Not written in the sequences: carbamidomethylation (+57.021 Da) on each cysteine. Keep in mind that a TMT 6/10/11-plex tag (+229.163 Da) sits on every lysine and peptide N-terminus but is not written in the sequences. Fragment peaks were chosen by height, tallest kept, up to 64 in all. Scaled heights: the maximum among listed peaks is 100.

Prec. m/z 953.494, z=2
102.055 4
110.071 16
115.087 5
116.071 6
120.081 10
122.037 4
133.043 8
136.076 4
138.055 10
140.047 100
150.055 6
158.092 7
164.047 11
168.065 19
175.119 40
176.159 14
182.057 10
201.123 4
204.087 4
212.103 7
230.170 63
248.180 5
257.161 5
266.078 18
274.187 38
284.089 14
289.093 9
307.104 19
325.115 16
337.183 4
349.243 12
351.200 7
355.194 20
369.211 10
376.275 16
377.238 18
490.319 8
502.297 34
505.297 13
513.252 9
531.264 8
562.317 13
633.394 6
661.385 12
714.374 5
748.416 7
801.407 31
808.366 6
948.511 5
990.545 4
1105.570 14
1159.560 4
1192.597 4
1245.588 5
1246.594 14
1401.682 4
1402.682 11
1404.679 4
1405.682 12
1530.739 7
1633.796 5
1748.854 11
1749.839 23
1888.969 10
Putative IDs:
1. FQGVSLEDSPDVEVR (99%)
PTMs: only the fixed ones | Formula: C80[13C]4H133N20[15N]O29 | Share of listed intensity explained: 42% | Cleavages seen: 11 of 14 | Observed mass: 1904.973 Da | Order not fixed by the main ion series: L6-E7, P10-D11, V12-E13
Interpreted peaks:
102.06 immonium E
120.08 immonium F
158.09 y1-NH3
175.12 y1
230.17 cleaved tag
257.16 y2-NH3
274.19 y2
349.24 a1
377.24 b1
502.30 y4
505.30 b2
562.32 b3
633.39 a4
661.39 b4
714.37 y6
748.42 b5
801.41 y7
990.55 b7
1105.57 b8
1192.60 b9
1245.59 y11
1401.68 y13
1404.68 b11

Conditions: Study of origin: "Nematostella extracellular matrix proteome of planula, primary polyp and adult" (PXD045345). The sample was obtained from Nematostella vectensis. Sample details: material: decellularized mesoglea (extracellular matrix). Peptides were generated by digestion with trypsin. What were the spectra measured on? Q Exactive.